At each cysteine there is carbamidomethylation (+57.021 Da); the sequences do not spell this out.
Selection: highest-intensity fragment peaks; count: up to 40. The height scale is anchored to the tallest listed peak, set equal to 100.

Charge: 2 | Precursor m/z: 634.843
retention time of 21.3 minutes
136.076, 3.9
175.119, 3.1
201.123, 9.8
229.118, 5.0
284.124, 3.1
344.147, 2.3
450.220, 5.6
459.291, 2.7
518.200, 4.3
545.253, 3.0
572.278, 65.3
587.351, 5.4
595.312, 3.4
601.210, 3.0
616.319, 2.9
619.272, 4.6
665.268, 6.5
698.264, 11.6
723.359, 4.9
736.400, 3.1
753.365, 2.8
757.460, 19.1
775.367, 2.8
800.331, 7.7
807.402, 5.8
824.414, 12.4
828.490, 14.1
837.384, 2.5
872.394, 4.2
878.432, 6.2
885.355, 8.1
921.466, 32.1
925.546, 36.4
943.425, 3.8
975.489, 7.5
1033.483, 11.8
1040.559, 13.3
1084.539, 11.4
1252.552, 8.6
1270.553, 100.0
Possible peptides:
- VEDPAGLQAGLAK (near certain, 99%)
Monoisotopic mass: 1267.6772 Da | Backbone bonds with an ion: 6 of 12 | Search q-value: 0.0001 | Source protein: Phosphoglycerate dehydrogenase (CHLRE_07g344400v5, A0A2K3DKV5) | Residues: 463-475 | Residues whose order the peaks leave open: V1-E2, G6-L7, A9-K13
Annotated peaks: 459.291 [y5+] | 587.351 [y6+] | 757.460 [y8+] | 828.490 [y9+] | 925.546 [y10+] | 1040.559 [y11+] | 229.118 [b2+] | 344.147 [b3+] | 201.123 [a2+] | 284.124 [int. DPA]

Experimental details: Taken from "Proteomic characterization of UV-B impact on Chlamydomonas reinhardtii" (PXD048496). Sample organism: Chlamydomonas reinhardtii. Cells disrupted with glass beads; membrane-enriched pellet solubilized in SDS/Laemmli, stacked in NuPAGE gel, in-gel trypsin digestion; nanoLC-MS/MS on a C18 column with 120-min gradient, Q Exactive HF, label-free. Experimental condition: material: cells, membrane-enriched pellet; treatment: control (UV-B blocked); time: 16 h; medium: High Salt Medium. The proteins underwent trypsin digestion. Spectra were acquired on Q Exactive HF.